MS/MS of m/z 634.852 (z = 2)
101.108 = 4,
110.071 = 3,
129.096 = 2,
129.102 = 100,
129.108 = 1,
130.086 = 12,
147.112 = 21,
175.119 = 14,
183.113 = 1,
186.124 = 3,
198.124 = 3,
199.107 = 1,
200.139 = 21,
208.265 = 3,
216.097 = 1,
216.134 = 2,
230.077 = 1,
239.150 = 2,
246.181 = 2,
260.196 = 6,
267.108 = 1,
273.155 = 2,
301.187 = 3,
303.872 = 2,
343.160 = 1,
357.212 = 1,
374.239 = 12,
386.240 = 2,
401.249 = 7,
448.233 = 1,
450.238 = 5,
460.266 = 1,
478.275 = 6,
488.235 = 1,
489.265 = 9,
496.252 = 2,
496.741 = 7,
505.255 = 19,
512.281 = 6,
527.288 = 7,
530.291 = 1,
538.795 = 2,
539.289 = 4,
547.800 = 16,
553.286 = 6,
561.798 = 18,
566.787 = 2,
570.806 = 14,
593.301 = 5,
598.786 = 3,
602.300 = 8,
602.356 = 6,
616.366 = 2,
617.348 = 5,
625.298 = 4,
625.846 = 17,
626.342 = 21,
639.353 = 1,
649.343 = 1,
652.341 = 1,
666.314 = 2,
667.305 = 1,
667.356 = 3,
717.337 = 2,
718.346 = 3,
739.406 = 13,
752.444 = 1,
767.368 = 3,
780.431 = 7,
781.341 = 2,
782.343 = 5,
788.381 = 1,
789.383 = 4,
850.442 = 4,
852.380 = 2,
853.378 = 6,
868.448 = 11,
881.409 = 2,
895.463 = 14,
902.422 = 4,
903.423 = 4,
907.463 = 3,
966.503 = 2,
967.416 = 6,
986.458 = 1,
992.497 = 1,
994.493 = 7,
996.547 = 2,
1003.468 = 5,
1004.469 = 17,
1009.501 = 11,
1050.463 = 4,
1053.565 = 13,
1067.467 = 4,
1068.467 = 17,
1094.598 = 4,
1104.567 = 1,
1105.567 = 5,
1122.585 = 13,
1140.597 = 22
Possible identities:
- KSGKEHIDNIK 99%
PTMs: none
Calculated monoisotopic mass: 1267.6884 Da
Protein: Caveolae-associated protein 4 (CAVIN4, Q5BKX8)
Protein's organism: Homo sapiens
Measured neutral mass: 1267.689 Da
Order not shown by the fragments: none
Fragment ions:
101.108  a1
110.071  immonium H
129.102  y1-H2O
130.086  y1-NH3
147.112  y1
186.124  internal GK
198.124  b2-H2O
199.107  b2-NH3
216.134  b2
230.077  internal DN
260.196  y2
267.108  internal EH
273.155  b3
343.160  internal IDN
357.212  y3-NH3
374.239  y3
401.249  b4
448.233  b8++
489.265  y4
496.252  b9-H2O++
496.741  b9-NH3++
505.255  b9++
512.281  b5-H2O
527.288  y9++
530.291  b5
553.286  b10-NH3++
561.798  b10++
570.806  y10++
625.846  parent-H2O++
626.342  parent-NH3++
639.353  a6
649.343  b6-H2O
667.356  b6
739.406  y6
752.444  a7
780.431  b7
850.442  y7-H2O
868.448  y7
895.463  b8
996.547  y8
1009.501  b9
1053.565  y9
1094.598  a10
1104.567  b10-H2O
1105.567  b10-NH3
1122.585  b10
1140.597  y10
Probable second peptide in the scan: AKTNADTDGM[+15.9949]VK, 2+, precursor 633.80. Ions: b2 200.139, y2 246.181, b3 301.187, y4 450.238, y6 666.314, y7 781.341, y10 1067.467

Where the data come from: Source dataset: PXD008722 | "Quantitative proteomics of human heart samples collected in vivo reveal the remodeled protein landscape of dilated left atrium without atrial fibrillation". The biological source of the sample is Homo sapiens. Sample conditions: material: right atrium biopsy; clinical group: mitral valve regurgitation; fraction: 3. Proteins were digested with trypsin. Data were collected with HCD fragmentation on Q Exactive.